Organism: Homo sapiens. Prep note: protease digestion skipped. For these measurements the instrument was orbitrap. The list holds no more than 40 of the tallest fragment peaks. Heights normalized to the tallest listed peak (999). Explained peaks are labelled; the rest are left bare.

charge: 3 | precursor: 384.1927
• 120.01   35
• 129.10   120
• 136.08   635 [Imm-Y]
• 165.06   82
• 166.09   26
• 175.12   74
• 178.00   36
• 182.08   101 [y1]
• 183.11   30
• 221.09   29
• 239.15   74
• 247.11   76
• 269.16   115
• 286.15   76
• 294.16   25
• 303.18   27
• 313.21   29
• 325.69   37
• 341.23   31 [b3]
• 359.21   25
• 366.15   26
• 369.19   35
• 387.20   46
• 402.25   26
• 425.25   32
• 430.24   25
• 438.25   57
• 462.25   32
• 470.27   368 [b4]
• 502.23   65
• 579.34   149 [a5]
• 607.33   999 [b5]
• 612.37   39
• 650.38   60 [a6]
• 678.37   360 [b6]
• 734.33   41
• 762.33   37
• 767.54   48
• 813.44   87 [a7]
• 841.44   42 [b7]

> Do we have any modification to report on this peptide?
The answer is no.

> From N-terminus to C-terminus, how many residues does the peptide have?
Number of residues: 9.

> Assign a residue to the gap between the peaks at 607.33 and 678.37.
Delta = 71.04; match: alanine (A) (residue mass 71.04).

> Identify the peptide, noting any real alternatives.
  RAIEHAYQY, probability 0.99

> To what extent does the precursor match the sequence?
The theoretical m/z is 384.1928, which gives an error of -0.4 ppm.

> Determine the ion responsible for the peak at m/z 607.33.
m/z 607.33 is assigned as b5, that is, the first 5 residues (RAIEH), charge 1+.